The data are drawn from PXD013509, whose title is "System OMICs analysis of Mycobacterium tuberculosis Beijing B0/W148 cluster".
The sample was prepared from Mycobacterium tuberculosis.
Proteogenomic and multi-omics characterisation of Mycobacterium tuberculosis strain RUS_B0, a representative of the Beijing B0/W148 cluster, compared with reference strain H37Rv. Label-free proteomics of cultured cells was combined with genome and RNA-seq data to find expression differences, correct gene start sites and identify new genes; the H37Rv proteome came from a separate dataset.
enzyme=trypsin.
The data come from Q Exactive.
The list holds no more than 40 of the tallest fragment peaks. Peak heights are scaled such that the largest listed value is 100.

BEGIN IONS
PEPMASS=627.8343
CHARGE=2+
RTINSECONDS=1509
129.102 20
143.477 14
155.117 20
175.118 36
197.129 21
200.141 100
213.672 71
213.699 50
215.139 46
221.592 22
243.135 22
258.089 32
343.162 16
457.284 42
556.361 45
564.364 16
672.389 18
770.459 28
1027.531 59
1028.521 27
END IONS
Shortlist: {"NIPC(+57.02)VDVPGKR": "99%"}
PTMs: carbamidomethylation on C4; Monoisotopic mass: 1253.6550 Da; Protein's organism: Mycobacterium tuberculosis; Neutral mass: 1253.654 Da; Residues the ladder does not order: N1-I2, P3-C4, V5-D6, P8-K10
Matched peaks:
200.141	a2
1027.531	y9
556.361	y5
457.284	y4
175.118	y1
258.089	int PC(+57.02)
770.459	y7
197.129	int VP